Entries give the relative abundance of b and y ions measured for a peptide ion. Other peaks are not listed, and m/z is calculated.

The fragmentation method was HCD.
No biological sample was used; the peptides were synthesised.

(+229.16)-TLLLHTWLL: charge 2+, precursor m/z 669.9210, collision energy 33
mz = 245.186; h = 50; label = y2
mz = 331.218; h = 20; label = b1
mz = 404.268; h = 450; label = b5²⁺
mz = 431.265; h = 10; label = y3
mz = 444.302; h = 40; label = b2
mz = 454.792; h = 1000; label = b6²⁺
mz = 532.313; h = 10; label = y4
mz = 547.832; h = 380; label = b7²⁺
mz = 557.386; h = 160; label = b3
mz = 604.374; h = 260; label = b8²⁺
mz = 669.372; h = 70; label = y5
mz = 670.470; h = 500; label = b4
mz = 807.529; h = 170; label = b5
mz = 908.577; h = 110; label = b6

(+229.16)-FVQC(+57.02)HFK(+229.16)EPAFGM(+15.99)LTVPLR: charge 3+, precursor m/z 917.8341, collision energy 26
mz = 175.119; h = 231; label = y1
mz = 377.239; h = 231; label = b1
mz = 385.256; h = 231; label = y3
mz = 476.307; h = 154; label = b2
mz = 484.324; h = 77; label = y4
mz = 604.366; h = 154; label = b3
mz = 703.394; h = 308; label = b7²⁺
mz = 764.396; h = 77; label = b4
mz = 767.916; h = 1000; label = b8²⁺
mz = 816.442; h = 77; label = b9²⁺
mz = 851.961; h = 231; label = b10²⁺
mz = 901.455; h = 154; label = b5
mz = 925.495; h = 77; label = b11²⁺
mz = 926.024; h = 154; label = y14²⁺
mz = 1048.524; h = 77; label = b6
mz = 1217.671; h = 231; label = y11

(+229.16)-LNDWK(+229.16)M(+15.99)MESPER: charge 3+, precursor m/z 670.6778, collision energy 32
mz = 175.119; h = 564; label = y1
mz = 343.254; h = 138; label = b1
mz = 401.214; h = 74; label = y3
mz = 457.297; h = 74; label = b2
mz = 488.246; h = 394; label = y4
mz = 558.334; h = 223; label = b5²⁺
mz = 572.324; h = 1000; label = b3
mz = 617.289; h = 43; label = y5
mz = 631.852; h = 74; label = b6²⁺
mz = 697.372; h = 53; label = b7²⁺
mz = 719.855; h = 479; label = y9²⁺
mz = 748.329; h = 64; label = y6
mz = 758.403; h = 53; label = b4
mz = 761.894; h = 223; label = b8²⁺
mz = 777.368; h = 21; label = y10²⁺
mz = 805.410; h = 170; label = b9²⁺
mz = 834.390; h = 74; label = y11²⁺
mz = 918.457; h = 245; label = b11²⁺

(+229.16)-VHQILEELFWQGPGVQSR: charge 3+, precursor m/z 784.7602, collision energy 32
mz = 175.119; h = 30; label = y1
mz = 262.151; h = 40; label = y2
mz = 297.682; h = 150; label = b3²⁺
mz = 322.180; h = 30; label = y6²⁺
mz = 329.239; h = 20; label = b1
mz = 354.224; h = 170; label = b4²⁺
mz = 390.210; h = 80; label = y3
mz = 410.766; h = 130; label = b5²⁺
mz = 466.298; h = 60; label = b2
mz = 475.287; h = 250; label = b6²⁺
mz = 539.808; h = 1000; label = b7²⁺
mz = 546.299; h = 20; label = y5
mz = 594.356; h = 90; label = b3
mz = 596.350; h = 400; label = b8²⁺
mz = 643.352; h = 220; label = y6
mz = 669.885; h = 70; label = b9²⁺
mz = 700.374; h = 590; label = y7
mz = 707.440; h = 110; label = b4
mz = 762.924; h = 40; label = b10²⁺
mz = 820.524; h = 80; label = b5
mz = 826.954; h = 30; label = b11²⁺
mz = 828.432; h = 240; label = y8
mz = 855.464; h = 30; label = b12²⁺
mz = 949.567; h = 50; label = b6
mz = 1014.512; h = 210; label = y9
mz = 1078.609; h = 90; label = b7
mz = 1161.580; h = 130; label = y10
mz = 1191.693; h = 80; label = b8
mz = 1274.664; h = 10; label = y11
mz = 1338.762; h = 50; label = b9